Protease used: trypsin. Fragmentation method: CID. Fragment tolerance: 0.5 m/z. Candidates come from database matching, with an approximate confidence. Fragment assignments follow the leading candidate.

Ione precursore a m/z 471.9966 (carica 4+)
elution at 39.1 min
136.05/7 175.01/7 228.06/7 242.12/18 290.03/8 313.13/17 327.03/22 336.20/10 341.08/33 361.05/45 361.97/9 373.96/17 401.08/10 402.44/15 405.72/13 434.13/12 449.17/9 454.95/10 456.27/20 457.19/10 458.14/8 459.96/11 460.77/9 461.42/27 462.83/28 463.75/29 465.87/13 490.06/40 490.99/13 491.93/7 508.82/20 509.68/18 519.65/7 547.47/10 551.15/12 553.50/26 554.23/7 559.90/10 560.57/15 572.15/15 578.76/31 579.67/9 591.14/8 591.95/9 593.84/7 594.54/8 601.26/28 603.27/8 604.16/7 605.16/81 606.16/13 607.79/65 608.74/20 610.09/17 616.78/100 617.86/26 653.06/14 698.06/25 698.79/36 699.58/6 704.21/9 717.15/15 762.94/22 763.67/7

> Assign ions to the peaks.
- y_1+, 175.01
- y_2+, 290.03
- y_3+, 361.05
- y_4+, 490.06
- y_5+, 653.06
- b_11++, 616.78
- b_12++, 698.79
- b_13++, 762.94
- b_11-H2O++, 607.79
- b_3+ or b_10+++, 373.96
- Y immonium, 136.05
- y_3+ 13C, 361.97
- y_4+ 13C, 490.99

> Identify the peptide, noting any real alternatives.
* ILM[Oxidation]HGTLHVTIYEADR: 99%